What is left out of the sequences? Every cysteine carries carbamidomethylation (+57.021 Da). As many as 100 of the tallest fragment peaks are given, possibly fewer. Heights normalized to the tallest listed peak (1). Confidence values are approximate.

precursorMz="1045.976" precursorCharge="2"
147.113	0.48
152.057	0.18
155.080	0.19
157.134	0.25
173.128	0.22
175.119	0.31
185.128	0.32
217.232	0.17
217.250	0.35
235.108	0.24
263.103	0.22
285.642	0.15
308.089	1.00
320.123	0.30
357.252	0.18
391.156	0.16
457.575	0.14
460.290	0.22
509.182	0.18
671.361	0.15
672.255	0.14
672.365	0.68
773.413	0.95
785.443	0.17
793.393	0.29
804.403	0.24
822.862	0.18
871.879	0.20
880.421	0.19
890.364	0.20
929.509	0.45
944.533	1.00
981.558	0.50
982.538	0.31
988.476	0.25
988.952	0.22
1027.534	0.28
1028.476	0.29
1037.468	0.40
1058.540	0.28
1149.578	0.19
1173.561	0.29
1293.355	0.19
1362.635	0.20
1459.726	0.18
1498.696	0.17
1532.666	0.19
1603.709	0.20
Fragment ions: 175.12 y1 +R; 460.29 y4 +TAI; 672.37 y6 +PD; 773.41 y7 +T; 929.51 y9 +GV; 1058.54 y10 +E; 1173.56 y11 +D; 1532.67 y14 +DDE; 1603.71 y15 +A; 173.13 a2; 1037.47 precursor-NH3²⁺
Top hit: SIEGTADDEDEGVTPDTAIR, probability 90%
Modifications: none
Chemical formula: C84H135N23O39
Protein match: Sister chromatid cohesion protein PDS5 homolog A (pds5a, A1L1F4)
Taxon: Danio rerio

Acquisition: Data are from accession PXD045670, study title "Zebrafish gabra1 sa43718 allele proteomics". This sample is of Danio rerio origin. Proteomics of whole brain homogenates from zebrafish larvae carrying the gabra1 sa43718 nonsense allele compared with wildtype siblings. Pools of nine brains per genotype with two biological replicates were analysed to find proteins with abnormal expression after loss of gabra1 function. The sample: material: whole brain homogenate. Digestion enzyme: trypsin. Acquired on Q Exactive.